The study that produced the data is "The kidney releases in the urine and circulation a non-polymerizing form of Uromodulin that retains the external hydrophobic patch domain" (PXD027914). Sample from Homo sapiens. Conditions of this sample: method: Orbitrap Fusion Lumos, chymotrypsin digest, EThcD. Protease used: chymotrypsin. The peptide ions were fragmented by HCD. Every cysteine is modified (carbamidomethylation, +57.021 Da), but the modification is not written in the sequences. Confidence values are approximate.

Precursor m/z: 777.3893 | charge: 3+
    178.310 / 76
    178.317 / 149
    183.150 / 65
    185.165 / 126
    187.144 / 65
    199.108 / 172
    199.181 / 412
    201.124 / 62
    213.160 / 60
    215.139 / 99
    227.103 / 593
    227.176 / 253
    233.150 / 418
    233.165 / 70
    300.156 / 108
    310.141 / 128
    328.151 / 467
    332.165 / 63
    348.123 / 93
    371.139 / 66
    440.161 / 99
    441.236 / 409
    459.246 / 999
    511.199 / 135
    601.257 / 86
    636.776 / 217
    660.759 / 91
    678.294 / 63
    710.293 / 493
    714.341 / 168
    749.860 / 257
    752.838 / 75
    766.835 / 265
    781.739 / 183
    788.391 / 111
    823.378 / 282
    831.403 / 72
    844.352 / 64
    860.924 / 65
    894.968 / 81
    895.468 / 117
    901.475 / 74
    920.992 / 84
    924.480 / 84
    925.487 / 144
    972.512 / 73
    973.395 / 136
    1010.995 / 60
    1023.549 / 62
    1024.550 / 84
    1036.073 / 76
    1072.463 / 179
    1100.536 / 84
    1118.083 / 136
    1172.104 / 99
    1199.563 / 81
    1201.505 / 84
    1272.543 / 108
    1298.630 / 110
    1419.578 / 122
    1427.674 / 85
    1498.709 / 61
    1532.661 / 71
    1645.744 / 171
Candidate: ILPDQDKMEEVEAM(ox)LLPETL
Confidence: 90%
Modified residues: oxidation on M14; Calculated monoisotopic mass: 2329.1433 Da; Mass error: +1.2 ppm; Explained intensity: 46%; Source protein: Alpha-1-antichymotrypsin (SERPINA3, P01011); Location: 277-296; Protein's organism: Homo sapiens
Fragment annotation: 459.25 = y_4; 328.15 = PET internal; 233.15 = y_2; 199.18 = a_2; 441.24 = y_4-H2O; 823.38 = b_14++; 749.86 = b_13++; 227.18 = b_2; 1645.74 = b_14; 714.34 = b_12++; 310.14 = PET-H2O internal; 1298.63 = b_11; 300.16 = VEA internal; 215.14 = y_2-H2O; 348.12 = EAM(ox) internal; 1427.67 = b_12; 1199.56 = b_10; 332.17 = AM(ox)L internal; 1498.71 = b_13